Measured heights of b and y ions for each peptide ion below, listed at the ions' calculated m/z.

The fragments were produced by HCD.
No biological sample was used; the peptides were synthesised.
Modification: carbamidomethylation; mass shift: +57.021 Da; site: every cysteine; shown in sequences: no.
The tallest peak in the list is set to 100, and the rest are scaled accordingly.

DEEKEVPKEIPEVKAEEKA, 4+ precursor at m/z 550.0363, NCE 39
218.150 (65) <y2>; 245.077 (89) <b2>; 338.187 (27) <y6++>; 347.193 (35) <y3>; 374.119 (33) <b3>; 387.721 (35) <y7++>
452.243 (6) <y8++>; 476.235 (34) <y4>; 489.940 (7) <y13+++>; 500.769 (87) <y9++>; 502.214 (21) <b4>; 542.761 (52) <b9++>
547.272 (92) <y5>; 557.311 (17) <y10++>; 599.304 (32) <b10++>; 631.257 (76) <b5>; 675.367 (48) <y6>; 685.880 (7) <y12++>
730.325 (100) <b6>; 734.406 (11) <y13++>; 774.436 (25) <y7>; 827.378 (9) <b7>; 903.478 (12) <y8>; 1000.531 (45) <y9>
1084.516 (6) <b9>; 1197.600 (9) <b10>; 1242.658 (4) <y11>

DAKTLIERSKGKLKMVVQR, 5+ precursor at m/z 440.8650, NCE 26
175.119 (11) <y1>; 187.071 (11) <b2>; 251.161 (11) <y4++>; 303.178 (78) <y2>; 402.246 (100) <y3>; 437.271 (89) <y7++>
501.314 (44) <y4>; 520.312 (56) <y13+++>; 523.654 (33) <b14+++>; 529.298 (11) <b5>; 558.007 (67) <y14+++>; 567.334 (22) <b15+++>
595.701 (11) <y15+++>; 600.357 (33) <b16+++>; 629.384 (22) <y16+++>; 632.355 (11) <y5>

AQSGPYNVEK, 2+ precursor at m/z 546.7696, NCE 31
147.113 (10) <y1>; 200.103 (51) <b2>; 276.155 (9) <y2>; 287.135 (9) <b3>; 375.224 (6) <y3>; 403.706 (2) <y7++>
489.267 (12) <y4>; 652.330 (4) <y5>; 749.383 (21) <y6>; 806.404 (29) <y7>; 893.436 (100) <y8>

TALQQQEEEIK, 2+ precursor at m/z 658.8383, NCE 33
147.113 (31) <y1>; 173.092 (100) <b2>; 260.197 (30) <y2>; 286.176 (24) <b3>; 388.195 (1) <y6++>; 389.239 (12) <y3>
414.235 (9) <b4>; 516.254 (6) <y8++>; 518.282 (20) <y4>; 542.293 (4) <b5>; 572.796 (9) <y9++>; 647.325 (22) <y5>
670.352 (2) <b6>; 775.383 (25) <y6>; 903.442 (44) <y7>; 1031.500 (28) <y8>; 1144.584 (17) <y9>; 1215.622 (1) <y10>

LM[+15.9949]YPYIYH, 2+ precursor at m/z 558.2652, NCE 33
156.077 (67) <y1>; 261.127 (100) <b2>; 319.140 (68) <y2>; 346.674 (8) <y5++>; 424.190 (32) <b3>; 432.224 (19) <y3>
521.243 (3) <b4>; 595.287 (13) <y4>; 692.340 (45) <y5>; 855.404 (27) <y6>; 1002.439 (3) <y7>

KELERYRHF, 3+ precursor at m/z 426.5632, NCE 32
166.086 (4) <y1>; 303.145 (5) <y2>; 389.709 (5) <y5++>; 454.230 (2) <y6++>; 459.246 (2) <y3>; 488.272 (2) <b7++>
510.772 (28) <y7++>; 575.294 (100) <y8++>; 622.310 (3) <y4>